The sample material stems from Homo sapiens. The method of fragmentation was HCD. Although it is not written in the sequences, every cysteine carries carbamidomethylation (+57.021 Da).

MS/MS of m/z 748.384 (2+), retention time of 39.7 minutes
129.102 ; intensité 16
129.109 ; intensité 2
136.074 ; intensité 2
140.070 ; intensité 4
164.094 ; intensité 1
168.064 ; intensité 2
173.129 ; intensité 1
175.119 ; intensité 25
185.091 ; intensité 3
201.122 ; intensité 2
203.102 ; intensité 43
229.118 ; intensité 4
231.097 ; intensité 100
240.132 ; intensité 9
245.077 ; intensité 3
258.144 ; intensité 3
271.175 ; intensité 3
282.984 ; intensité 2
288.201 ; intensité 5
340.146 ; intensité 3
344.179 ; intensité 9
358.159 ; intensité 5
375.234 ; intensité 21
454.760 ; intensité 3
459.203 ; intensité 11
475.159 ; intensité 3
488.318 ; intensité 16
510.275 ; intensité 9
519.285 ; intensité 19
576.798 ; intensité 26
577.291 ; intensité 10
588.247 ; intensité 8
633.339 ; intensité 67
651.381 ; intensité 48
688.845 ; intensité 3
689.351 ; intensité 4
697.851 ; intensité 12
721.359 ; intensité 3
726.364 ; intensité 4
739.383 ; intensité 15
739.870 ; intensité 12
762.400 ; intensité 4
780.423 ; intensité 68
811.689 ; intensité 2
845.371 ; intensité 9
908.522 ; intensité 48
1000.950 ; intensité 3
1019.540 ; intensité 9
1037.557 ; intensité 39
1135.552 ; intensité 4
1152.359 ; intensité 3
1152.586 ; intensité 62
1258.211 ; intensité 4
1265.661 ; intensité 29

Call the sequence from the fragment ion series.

The 2+ precursor at m/z 748.384 corresponds to a neutral mass of 1494.753 Da.

y series | from C-terminus | start H2O + H+ (19.018):
y1 175.119: +156.101 = R
y2 288.201: +113.082 = L/I
y3 375.234: +87.033 = S
y4 488.318: +113.084 = L/I
y5 651.381: +163.063 = Y
y6 780.423: +129.042 = E
y7 908.522: +128.099 = K
y8 1037.557: +129.035 = E
y9 1152.586: +115.029 = D
y10 1265.661: +113.075 = L/I
Interval from the last y ion to the full peptide (MH+): 230.10 = a gap that could be E + T, or M + V

b series (read from the N-terminus; start 1.007, a proton):
b2 231.097: +230.090 = a gap that could be E + T, or M + V
b3 344.179: +113.082 = L/I
b4 459.203: +115.024 = D
b5 588.247: +129.044 = E

Putting the steps together: <230.090>LDEKEYLSLR. This is not a full sequence. Any L could be I.

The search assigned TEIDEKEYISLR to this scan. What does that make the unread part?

TE accounts for the 230.090 gap (calc. 230.090).
Calculated mass 1494.757 Da; observed 1494.753 Da.

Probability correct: 99%
What each peak is: 231.097 is b2+, 780.423 is y6+, 633.339 is y10++, 1152.586 is y9+, 651.381 is y5+, 908.522 is y7+, 203.102 is a2+, 1037.557 is y8+, 1265.661 is y10+, 576.798 is y9++, 175.119 is y1+, 375.234 is y3+, 519.285 is y8++, 488.318 is y4+, 739.383 is precursor-H2O++, 739.870 is precursor-NH3++, 697.851 is y11++, 459.203 is b4+, 344.179 is b3+, 240.132 is EK-H2O internal, 510.275 is y8-H2O++, 1019.540 is y8-H2O+, 588.247 is b5+, 358.159 is EID internal, 288.201 is y2+, 1135.552 is y9-NH3+, 762.400 is y6-H2O+, 689.351 is y11-NH3++, 229.118 is ID internal, 454.760 is y7++, 340.146 is EID-H2O internal, 688.845 is y11-H2O++, 245.077 is DE internal, 258.144 is EK internal, 271.175 is y2-NH3+, 201.122 is IS internal, 136.074 is immonium Y, 173.129 is IS-CO internal